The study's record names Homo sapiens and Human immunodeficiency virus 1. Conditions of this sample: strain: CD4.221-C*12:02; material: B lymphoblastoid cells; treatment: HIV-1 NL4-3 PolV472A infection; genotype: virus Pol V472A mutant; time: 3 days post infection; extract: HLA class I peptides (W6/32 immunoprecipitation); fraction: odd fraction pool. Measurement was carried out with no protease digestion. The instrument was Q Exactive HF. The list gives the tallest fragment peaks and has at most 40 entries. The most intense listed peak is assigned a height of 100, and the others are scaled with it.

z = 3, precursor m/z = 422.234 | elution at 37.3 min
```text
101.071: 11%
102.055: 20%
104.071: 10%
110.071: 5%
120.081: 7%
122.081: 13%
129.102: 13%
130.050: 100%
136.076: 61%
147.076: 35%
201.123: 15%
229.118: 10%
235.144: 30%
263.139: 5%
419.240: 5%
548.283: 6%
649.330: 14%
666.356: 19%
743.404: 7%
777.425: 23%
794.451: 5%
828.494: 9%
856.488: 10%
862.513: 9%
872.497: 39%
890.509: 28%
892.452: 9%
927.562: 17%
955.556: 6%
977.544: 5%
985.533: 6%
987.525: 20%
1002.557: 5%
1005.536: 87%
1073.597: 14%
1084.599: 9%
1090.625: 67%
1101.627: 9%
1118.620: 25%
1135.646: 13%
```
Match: YVRETKLDLQ 0.99
Monoisotopic mass: 1263.6823 Da
Explained intensity: 80%
Bonds covered: 9 of 9
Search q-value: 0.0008
Taxon: Homo sapiens
Neutral mass: 1263.680 Da
Residues whose order the peaks leave open: none
Identified fragments: y1 (147.076), y8 (1002.557), y9 (1101.627), b2 (263.139), b3 (419.240), b4 (548.283), b5 (649.330), b6 (777.425), b7 (890.509), b8 (1005.536), b9 (1118.620), y1-NH3 (130.050), y8-NH3 (985.533), y9-NH3 (1084.599), b7-H2O (872.497), b8-H2O (987.525), a2 (235.144), a7 (862.513), a8 (977.544), a9 (1090.625), internal LD-CO (201.123), internal LD (229.118), imm Q (101.071), imm E (102.055), imm Y (136.076)